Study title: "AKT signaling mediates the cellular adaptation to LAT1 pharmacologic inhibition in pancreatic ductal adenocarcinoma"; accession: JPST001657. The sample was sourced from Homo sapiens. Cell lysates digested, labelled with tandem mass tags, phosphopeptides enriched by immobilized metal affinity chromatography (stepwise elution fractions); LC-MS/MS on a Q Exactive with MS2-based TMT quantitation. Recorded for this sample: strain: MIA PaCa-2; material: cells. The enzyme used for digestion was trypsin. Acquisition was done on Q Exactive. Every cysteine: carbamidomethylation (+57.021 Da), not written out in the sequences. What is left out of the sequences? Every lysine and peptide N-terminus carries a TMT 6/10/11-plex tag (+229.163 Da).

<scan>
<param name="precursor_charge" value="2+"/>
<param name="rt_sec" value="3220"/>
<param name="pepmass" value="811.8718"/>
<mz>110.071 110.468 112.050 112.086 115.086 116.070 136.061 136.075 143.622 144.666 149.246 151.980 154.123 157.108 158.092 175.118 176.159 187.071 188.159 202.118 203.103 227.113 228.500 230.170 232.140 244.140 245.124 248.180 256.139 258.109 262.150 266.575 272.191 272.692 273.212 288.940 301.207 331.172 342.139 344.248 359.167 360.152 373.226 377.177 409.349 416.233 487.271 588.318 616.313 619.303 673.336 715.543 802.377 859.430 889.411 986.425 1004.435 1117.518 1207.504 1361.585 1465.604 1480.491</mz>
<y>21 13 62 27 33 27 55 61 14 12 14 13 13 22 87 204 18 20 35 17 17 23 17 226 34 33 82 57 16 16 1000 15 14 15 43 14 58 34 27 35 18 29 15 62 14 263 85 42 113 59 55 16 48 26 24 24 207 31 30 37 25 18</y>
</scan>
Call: ADAEGESDLEN[+0.9840]SR - 99%
PTMs: deamidation on N11; Molecular formula: C61[13C]4H104N17[15N]O30; Mass error: +1.2 ppm; Bonds covered: 12 of 12; Order not fixed by the main ion series: none
Annotation:
imm. R-NH3	112.086
y1-H2O	157.108
y1-NH3	158.092
y1	175.118
internal-DA	187.071
cleaved tag	230.170
y2-H2O	244.140
y2-NH3	245.124
internal-AEG	258.109
y2	262.150
a1	273.212
b1	301.207
y3-H2O	359.167
y3-NH3	360.152
y3	377.177
b2	416.233
b3	487.271
a4	588.318
b4	616.313
y5	619.303
b5	673.336
b6	802.377
b7	889.411
b8-H2O	986.425
b8	1004.435
b9	1117.518
y11	1207.504
b11	1361.585